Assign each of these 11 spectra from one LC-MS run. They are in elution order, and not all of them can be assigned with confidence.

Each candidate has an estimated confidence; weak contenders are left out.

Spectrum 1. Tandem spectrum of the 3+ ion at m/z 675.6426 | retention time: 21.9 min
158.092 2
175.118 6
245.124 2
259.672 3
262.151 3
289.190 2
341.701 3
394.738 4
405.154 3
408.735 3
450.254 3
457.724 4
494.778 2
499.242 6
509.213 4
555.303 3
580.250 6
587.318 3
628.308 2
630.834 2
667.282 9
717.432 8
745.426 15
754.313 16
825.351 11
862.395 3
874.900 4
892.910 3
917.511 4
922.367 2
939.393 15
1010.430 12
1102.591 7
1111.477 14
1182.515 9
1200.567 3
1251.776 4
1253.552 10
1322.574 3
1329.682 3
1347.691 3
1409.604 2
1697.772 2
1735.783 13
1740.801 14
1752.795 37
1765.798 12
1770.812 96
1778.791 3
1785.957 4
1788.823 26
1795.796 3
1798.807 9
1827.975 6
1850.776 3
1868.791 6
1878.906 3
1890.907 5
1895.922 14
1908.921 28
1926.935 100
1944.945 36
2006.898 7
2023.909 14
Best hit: [TMTpro]-GRSS[Phospho]AATANASSASC[Carbamidomethyl]SR
Certainty: leaning
Also possible: [TMTpro]-GRS[Phospho]SAATANASSASC[Carbamidomethyl]SR (doubtful)
What each peak is (first sequence): 158.092 (y(1)-17), 175.118 (y(1)), 245.124 (y(2)-17), 259.672 (b(2)^2), 262.151 (y(2)), 405.154 (y(3)-17), 408.735 (b(6)-98^2), 457.724 (b(6)^2), 494.778 (b(8)-98^2), 499.242 (b(7)-18^2), 509.213 (y(4)), 580.250 (y(5)), 587.318 (b(10)-98^2), 630.834 (b(11)-98^2), 667.282 (y(6)), 745.426 (b(5)-98), 754.313 (y(7)), 825.351 (y(8)), 917.511 (b(7)-98), 922.367 (y(9)-17), 939.393 (y(9)), 1010.430 (y(10)), 1102.591 (b(9)-98), 1111.477 (y(11)), 1182.515 (y(12)), 1200.567 (b(9)), 1253.552 (y(13)), 1322.574 (y(14)-98), 1347.691 (b(12)-98), 1409.604 (y(15)-98)

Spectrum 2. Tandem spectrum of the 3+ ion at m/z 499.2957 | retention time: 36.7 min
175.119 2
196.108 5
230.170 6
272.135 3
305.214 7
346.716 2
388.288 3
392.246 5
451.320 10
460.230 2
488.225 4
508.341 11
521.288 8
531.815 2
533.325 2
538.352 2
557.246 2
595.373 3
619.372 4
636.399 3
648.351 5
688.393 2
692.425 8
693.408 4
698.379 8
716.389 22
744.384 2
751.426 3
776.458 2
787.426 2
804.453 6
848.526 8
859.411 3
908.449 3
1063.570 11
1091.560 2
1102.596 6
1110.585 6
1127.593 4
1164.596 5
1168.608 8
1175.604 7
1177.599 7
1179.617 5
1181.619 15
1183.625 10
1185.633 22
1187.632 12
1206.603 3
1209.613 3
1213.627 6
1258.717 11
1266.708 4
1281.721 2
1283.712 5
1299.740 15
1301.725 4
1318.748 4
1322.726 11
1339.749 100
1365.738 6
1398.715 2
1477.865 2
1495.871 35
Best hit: [TMTpro]-EVDRPGSK[TMTpro]
Certainty: fairly confident
What each peak is: 305.214 (intact tag), 346.716 (y(4)^2), 451.320 (y(1)), 531.815 (y(7)^2), 533.325 (b(2)), 538.352 (y(2)), 595.373 (y(3)), 648.351 (b(3)), 692.425 (y(4)), 776.458 (a(4)), 787.426 (b(4)-17), 804.453 (b(4)), 848.526 (y(5)), 1495.871 (precursor)

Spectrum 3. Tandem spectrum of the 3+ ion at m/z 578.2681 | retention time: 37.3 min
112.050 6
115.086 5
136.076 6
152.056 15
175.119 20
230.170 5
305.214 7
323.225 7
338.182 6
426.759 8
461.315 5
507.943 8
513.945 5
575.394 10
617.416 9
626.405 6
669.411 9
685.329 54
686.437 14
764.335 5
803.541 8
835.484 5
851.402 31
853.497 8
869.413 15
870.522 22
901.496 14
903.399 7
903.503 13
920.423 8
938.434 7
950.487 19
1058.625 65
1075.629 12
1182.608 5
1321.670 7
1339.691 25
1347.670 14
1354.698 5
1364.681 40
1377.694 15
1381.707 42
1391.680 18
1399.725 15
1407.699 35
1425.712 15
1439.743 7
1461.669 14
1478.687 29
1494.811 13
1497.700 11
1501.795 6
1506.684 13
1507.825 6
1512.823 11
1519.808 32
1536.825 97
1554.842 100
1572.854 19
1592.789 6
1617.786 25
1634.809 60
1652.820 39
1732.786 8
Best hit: [TMTpro]-RRS[Phospho]PS[Phospho]PYYSR
Certainty: fairly confident
What each peak is: 136.076 (imm(Y)), 175.119 (y(1)), 305.214 (intact tag), 461.315 (b(1)), 617.416 (b(2)), 685.329 (y(5)), 686.437 (b(3)-98), 851.402 (y(7)-98), 950.487 (b(5)-98), 1732.786 (precursor)

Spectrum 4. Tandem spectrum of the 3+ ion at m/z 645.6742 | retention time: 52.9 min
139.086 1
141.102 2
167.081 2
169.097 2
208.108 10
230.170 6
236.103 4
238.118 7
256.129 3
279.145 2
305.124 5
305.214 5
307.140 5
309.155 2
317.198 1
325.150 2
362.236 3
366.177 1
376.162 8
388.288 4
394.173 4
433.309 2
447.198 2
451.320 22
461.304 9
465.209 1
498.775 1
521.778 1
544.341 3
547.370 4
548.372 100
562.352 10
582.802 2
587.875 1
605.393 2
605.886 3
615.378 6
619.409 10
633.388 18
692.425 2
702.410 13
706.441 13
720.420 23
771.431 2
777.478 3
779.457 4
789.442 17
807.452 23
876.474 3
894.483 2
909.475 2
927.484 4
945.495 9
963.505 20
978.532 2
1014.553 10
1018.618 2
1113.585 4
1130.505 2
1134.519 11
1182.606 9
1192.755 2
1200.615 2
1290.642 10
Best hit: [TMTpro]-GVTASSSS[Phospho]PASAPK[TMTpro]
Certainty: confident
What each peak is: 141.102 (internal PA-28), 169.097 (internal PA), 238.118 (internal PAS-18), 256.129 (internal PAS), 305.214 (intact tag), 362.236 (b(1)), 433.309 (a(2)), 451.320 (y(1)), 461.304 (b(2)), 544.341 (b(3)-18), 548.372 (y(2)), 562.352 (b(3)), 605.393 (a(4)), 615.378 (b(4)-18), 619.409 (y(3)), 633.388 (b(4)), 692.425 (a(5)), 702.410 (b(5)-18), 706.441 (y(4)), 720.420 (b(5)), 777.478 (y(5)), 779.457 (a(6)), 789.442 (b(6)-18), 807.452 (b(6)), 876.474 (b(7)-18), 894.483 (b(7)), 963.505 (b(8)-98)

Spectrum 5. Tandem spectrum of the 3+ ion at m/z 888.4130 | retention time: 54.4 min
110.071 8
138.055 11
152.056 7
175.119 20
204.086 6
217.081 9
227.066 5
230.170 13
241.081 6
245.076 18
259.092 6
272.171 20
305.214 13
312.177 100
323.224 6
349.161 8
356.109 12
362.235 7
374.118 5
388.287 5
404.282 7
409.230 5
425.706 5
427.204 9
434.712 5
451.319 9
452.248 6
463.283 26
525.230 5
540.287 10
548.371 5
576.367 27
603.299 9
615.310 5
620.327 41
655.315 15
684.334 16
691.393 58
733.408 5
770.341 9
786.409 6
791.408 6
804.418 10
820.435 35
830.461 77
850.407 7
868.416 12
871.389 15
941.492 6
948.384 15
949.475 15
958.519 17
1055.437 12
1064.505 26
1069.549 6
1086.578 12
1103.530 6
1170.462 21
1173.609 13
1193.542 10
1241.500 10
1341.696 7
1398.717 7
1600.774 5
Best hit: [TMTpro]-M[Oxidation]YS[Phospho]PSPSDGPASQQPLPNHPR
Certainty: confident
What each peak is: 110.071 (imm(H)), 175.119 (y(1)), 272.171 (y(2)), 305.214 (intact tag), 349.161 (internal PNH), 409.230 (y(3)), 452.248 (b(1)), 525.230 (internal PSDGPA), 603.299 (y(5)-17), 615.310 (b(2)), 620.327 (y(5)), 684.334 (b(3)-98), 733.408 (y(6)), 830.461 (y(7)), 868.416 (b(5)-98), 941.492 (y(8)-17), 948.384 (b(5)-18), 958.519 (y(8)), 1069.549 (y(9)-17), 1086.578 (y(9)), 1173.609 (y(10)), 1341.696 (y(12)), 1398.717 (y(13)), 1600.774 (y(15))

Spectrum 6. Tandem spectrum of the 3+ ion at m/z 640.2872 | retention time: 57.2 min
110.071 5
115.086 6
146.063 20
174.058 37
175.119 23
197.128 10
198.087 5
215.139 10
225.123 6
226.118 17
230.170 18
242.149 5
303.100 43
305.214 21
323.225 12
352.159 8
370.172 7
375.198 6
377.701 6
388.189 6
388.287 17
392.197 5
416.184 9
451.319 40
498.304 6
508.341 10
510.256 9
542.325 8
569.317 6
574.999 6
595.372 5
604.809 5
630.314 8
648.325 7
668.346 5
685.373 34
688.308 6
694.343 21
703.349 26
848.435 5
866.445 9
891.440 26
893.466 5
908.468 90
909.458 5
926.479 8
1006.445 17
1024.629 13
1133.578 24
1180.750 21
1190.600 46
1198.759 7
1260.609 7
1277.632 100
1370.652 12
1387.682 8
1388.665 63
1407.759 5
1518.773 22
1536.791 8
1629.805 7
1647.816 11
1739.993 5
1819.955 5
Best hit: [Acetyl]-MEIQSGPQPGS[Phospho]PGRAER
Certainty: leaning
Also possible: [Acetyl]-MEIQS[Phospho]GPQPGSPGRAER (doubtful)
What each peak is (first sequence): 146.063 (a(1)), 174.058 (b(1)), 175.119 (y(1)), 226.118 (internal PQ), 242.149 (internal IQ), 303.100 (b(2)), 370.172 (internal QSGP), 375.198 (y(3)), 377.701 (y(7)-98^2), 388.189 (a(3)), 416.184 (b(3)), 668.346 (y(6)-17), 685.373 (y(6)), 703.349 (y(14)-98^2), 908.468 (y(9)-98), 1006.445 (y(9)), 1133.578 (y(11)-98), 1190.600 (y(12)-98), 1277.632 (y(13)-98), 1518.773 (y(15)-98), 1647.816 (y(16)-98)

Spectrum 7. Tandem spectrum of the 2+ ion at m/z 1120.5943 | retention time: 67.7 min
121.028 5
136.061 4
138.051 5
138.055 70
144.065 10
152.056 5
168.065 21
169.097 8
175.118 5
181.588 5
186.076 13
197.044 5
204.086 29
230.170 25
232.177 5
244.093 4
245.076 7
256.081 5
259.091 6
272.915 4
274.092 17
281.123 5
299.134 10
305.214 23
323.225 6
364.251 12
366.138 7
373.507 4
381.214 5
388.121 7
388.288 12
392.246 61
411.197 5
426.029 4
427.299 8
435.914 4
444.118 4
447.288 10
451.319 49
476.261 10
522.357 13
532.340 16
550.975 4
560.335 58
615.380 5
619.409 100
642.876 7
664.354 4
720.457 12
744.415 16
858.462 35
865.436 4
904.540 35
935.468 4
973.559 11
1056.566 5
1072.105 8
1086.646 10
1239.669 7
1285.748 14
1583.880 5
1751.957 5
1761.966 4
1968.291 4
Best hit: [TMTpro]-SPAPSNPTLS[Phospho]PSTPAK[TMTpro]
Certainty: confident
What each peak is: 169.097 (internal PA), 281.123 (internal PSN-18), 299.134 (internal PSN), 305.214 (intact tag), 364.251 (a(1)), 392.246 (b(1)), 451.319 (y(1)), 522.357 (y(2)), 532.340 (a(3)), 560.335 (b(3)), 619.409 (y(3)), 642.876 (y(10)-98^2), 720.457 (y(4)), 744.415 (b(5)), 858.462 (b(6)), 904.540 (y(6)), 973.559 (y(7)-98), 1056.566 (b(8)), 1086.646 (y(8)-98)

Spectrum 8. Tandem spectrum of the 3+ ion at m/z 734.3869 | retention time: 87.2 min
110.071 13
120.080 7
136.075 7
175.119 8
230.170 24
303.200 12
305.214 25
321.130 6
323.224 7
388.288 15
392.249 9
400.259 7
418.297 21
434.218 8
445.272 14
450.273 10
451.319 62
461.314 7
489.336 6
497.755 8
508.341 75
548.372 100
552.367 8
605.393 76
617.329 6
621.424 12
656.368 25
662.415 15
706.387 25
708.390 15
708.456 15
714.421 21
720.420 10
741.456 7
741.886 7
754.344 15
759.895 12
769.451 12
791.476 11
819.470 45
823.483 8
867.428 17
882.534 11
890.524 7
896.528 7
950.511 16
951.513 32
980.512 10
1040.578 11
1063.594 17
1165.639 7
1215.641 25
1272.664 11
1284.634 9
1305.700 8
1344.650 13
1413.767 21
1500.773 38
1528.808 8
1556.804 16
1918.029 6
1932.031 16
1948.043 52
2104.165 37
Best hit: [TMTpro]-LC[Carbamidomethyl]AGIMITAS[Phospho]HNPK[TMTpro]
Certainty: fairly confident
Also possible: [TMTpro]-LC[Carbamidomethyl]AGIMIT[Phospho]ASHNPK[TMTpro] (doubtful)
What each peak is (first sequence): 110.071 (imm(H)), 305.214 (intact tag), 418.297 (b(1)), 451.319 (y(1)), 548.372 (y(2)), 662.415 (y(3)), 706.387 (b(4)), 791.476 (a(5)), 819.470 (b(5)), 950.511 (b(6)), 1040.578 (y(7)-98), 1063.594 (b(7))

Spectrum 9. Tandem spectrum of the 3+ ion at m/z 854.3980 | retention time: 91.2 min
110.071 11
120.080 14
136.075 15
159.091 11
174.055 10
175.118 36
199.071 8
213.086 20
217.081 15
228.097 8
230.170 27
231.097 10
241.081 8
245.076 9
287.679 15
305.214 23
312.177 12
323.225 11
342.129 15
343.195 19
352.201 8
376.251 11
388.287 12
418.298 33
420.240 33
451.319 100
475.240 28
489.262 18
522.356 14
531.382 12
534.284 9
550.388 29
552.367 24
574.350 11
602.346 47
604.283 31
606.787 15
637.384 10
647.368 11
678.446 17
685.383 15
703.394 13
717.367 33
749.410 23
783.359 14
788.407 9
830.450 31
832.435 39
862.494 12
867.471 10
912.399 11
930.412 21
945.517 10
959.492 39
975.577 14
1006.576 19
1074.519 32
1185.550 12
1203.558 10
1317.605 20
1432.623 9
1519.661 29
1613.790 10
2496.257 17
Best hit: [TMTpro]-NSIT[Phospho]EISDNEDELLEYHR
Certainty: leaning
Also possible: [TMTpro]-NSITEIS[Phospho]DNEDELLEYHR (doubtful); [TMTpro]-NS[Phospho]ITEISDNEDELLEYHR (doubtful)
What each peak is (first sequence): 110.071 (imm(H)), 136.075 (imm(Y)), 175.118 (y(1)), 305.214 (intact tag), 312.177 (y(2)), 475.240 (y(3)), 489.262 (b(2)-17), 602.346 (b(3)-17), 604.283 (y(4)), 717.367 (y(5)), 783.359 (b(4)-17), 830.450 (y(6)), 912.399 (b(5)-17), 959.492 (y(7)), 1074.519 (y(8)), 1185.550 (y(9)-18), 1203.558 (y(9)), 1317.605 (y(10)), 1432.623 (y(11)), 1519.661 (y(12))

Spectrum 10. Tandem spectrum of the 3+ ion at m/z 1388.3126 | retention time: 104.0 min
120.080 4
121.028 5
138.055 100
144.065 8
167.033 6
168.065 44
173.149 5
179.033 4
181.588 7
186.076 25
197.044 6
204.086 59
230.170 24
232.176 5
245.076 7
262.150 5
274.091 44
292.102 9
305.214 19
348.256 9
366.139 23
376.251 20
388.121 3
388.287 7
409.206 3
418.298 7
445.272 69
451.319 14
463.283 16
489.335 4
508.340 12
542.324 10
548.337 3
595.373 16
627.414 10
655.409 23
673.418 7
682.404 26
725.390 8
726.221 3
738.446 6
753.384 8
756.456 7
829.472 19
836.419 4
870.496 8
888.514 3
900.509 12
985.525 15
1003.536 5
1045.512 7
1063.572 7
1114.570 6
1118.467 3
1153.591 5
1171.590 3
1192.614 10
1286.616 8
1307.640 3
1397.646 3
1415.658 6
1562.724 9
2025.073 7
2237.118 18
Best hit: [TMTpro]-AS[Phospho]PITNDGEDEFVPS[Phospho]DGLDK[TMTpro]DEYAFSSGK[TMTpro]
Certainty: confident
What each peak is: 120.080 (imm(F)), 305.214 (intact tag), 348.256 (a(1)), 376.251 (b(1)), 445.272 (b(2)-98), 451.319 (y(1)), 508.340 (y(2)), 542.324 (b(3)-98), 595.373 (y(3)), 655.409 (b(4)-98), 682.404 (y(4)), 725.390 (a(4)), 753.384 (b(4)), 756.456 (b(5)-98), 829.472 (y(5)), 836.419 (b(5)-18), 870.496 (b(6)-98), 900.509 (y(6)), 985.525 (b(7)-98), 1063.572 (y(7)), 1153.591 (y(16)-98^2), 1171.590 (b(9)-98), 1192.614 (y(8)), 1286.616 (b(10)-98), 1307.640 (y(9)), 1415.658 (b(11)-98), 1562.724 (b(12)-98), 2025.073 (y(13))

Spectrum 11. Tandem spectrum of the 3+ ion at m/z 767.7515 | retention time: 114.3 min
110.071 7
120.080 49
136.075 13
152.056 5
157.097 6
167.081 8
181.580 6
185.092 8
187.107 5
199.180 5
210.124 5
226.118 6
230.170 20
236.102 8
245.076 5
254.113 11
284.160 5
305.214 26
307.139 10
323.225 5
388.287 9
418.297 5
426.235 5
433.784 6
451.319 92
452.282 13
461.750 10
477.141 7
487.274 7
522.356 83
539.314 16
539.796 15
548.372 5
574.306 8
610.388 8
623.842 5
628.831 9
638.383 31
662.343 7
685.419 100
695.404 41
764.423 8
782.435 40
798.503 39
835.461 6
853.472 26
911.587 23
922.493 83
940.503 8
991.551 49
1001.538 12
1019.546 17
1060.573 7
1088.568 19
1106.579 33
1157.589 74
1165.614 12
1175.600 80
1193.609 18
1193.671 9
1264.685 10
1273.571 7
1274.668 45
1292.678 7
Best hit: [TMTpro]-FSVGSAS[Phospho]PSSVLLYAK[TMTpro]
Certainty: leaning
Also possible: [TMTpro]-FSVGSASPS[Phospho]SVLLYAK[TMTpro] (doubtful); [TMTpro]-FSVGSASPSS[Phospho]VLLYAK[TMTpro] (doubtful)
What each peak is (first sequence): 120.080 (imm(F)), 136.075 (imm(Y)), 157.097 (internal VG), 167.081 (internal PS-18), 185.092 (internal PS), 187.107 (internal SV), 305.214 (intact tag), 451.319 (y(1)), 452.282 (b(1)), 522.356 (y(2)), 539.314 (b(2)), 610.388 (a(3)), 638.383 (b(3)), 685.419 (y(3)), 695.404 (b(4)), 764.423 (b(5)-18), 782.435 (b(5)), 798.503 (y(4)), 835.461 (b(6)-18), 853.472 (b(6)), 911.587 (y(5)), 922.493 (b(7)-98), 1019.546 (b(8)-98), 1106.579 (b(9)-98), 1193.609 (b(10)-98), 1273.571 (b(10)-18), 1292.678 (b(11)-98)

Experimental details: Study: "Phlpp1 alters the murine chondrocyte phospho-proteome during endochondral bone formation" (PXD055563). The sample material stems from Mus musculus. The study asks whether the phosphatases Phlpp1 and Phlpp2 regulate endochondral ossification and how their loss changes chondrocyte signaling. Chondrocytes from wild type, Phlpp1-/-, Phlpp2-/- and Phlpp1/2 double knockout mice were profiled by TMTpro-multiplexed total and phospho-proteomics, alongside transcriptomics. Experimental condition: material: chondrocytes; extract: phosphopeptide enriched (Fe-NTA); fraction: 11. Protein digestion was performed with trypsin. The experiment used Orbitrap Fusion Lumos as its mass spectrometer.